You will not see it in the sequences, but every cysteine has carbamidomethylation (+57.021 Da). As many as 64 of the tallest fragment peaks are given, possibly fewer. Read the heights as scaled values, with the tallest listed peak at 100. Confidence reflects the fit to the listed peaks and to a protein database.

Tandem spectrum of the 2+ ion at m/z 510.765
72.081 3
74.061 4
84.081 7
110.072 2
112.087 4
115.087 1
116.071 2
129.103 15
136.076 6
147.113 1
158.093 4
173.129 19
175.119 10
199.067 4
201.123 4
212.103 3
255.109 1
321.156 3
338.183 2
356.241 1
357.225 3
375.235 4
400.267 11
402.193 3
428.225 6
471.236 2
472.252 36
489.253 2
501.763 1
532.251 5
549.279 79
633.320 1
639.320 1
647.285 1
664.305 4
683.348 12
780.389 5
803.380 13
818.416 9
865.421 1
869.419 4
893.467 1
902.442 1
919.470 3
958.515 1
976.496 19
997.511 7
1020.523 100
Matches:
* TVRDPNYR	99%
Molecular formula: C43H69N15O14
Theoretical neutral mass: 1019.5148 Da
Bonds covered: 6 of 7
Observed mass: 1019.515 Da
Fragment matches:
immonium V 72.081
a1 74.061
immonium R-NH3 112.087
immonium Y 136.076
y1-NH3 158.093
a2 173.129
y1 175.119
b2 201.123
int. PN 212.103
y2-NH3 321.156
y2 338.183
b3 357.225
y6-NH3^2 402.193
b4 472.252
precursor-H2O^2 501.763
y4-NH3 532.251
y4 549.279
y5-NH3 647.285
y5 664.305
b6 683.348
y6-NH3 803.380
y7-NH3 902.442
y7 919.470
precursor 1020.523

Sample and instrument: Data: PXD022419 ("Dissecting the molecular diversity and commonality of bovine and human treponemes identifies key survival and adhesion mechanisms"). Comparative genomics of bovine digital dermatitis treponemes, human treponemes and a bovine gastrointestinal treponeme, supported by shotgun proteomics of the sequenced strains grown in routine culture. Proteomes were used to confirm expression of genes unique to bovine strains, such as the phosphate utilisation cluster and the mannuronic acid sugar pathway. Sample details: organism: Treponema phagedenis; material: cell pellet. Proteolysis: trypsin. The peptides were measured on Q Exactive.